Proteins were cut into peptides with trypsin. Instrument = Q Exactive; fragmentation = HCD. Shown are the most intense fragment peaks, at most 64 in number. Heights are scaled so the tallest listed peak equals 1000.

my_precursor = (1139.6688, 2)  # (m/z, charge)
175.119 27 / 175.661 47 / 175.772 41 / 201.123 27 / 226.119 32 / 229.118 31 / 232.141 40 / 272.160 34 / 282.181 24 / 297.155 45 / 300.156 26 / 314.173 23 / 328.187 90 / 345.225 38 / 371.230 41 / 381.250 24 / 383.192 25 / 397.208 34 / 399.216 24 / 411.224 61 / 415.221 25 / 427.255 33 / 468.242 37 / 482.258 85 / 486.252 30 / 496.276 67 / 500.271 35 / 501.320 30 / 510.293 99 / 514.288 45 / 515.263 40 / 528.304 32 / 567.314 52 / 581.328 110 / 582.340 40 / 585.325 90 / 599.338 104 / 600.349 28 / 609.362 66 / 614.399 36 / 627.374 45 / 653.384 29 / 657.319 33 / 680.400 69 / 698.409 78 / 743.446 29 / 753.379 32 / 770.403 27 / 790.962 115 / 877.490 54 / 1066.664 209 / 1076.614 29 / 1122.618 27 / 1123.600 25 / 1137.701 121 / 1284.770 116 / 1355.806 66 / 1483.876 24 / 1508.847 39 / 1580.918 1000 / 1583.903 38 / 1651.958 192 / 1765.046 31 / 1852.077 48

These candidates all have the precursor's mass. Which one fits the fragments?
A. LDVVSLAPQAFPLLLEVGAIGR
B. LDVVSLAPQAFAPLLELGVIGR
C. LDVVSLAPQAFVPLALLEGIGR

B (LDVVSLAPQAFAPLLELGVIGR). Matches (b and y ions) = 18 for A, 22 for B and 18 for C.

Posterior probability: 99%
Assignments: y1 at 175.119; y2 at 232.141; y3 at 345.225; y5 at 501.320; y6 at 614.399; y7 at 743.446; y10 at 1066.664; y11 at 1137.701; y12 at 1284.770; y13 at 1355.806; y14 at 1483.876; y15 at 1580.918; y15++ at 790.962; y16 at 1651.958; y17 at 1765.046; y18 at 1852.077; b2 at 229.118; b3 at 328.187; b4 at 427.255; b5 at 514.288; b6 at 627.374; b7 at 698.409; b5-H2O at 496.276; b6-H2O at 609.362; b7-H2O at 680.400; a2 at 201.123; int(PQ) at 226.119; int(SLA) at 272.160; int(LAP) at 282.181; int(APQ) at 297.155; int(ELG) at 300.156; int(DVV) at 314.173; int(VSLA) at 371.230; int(PQAFA) at 515.263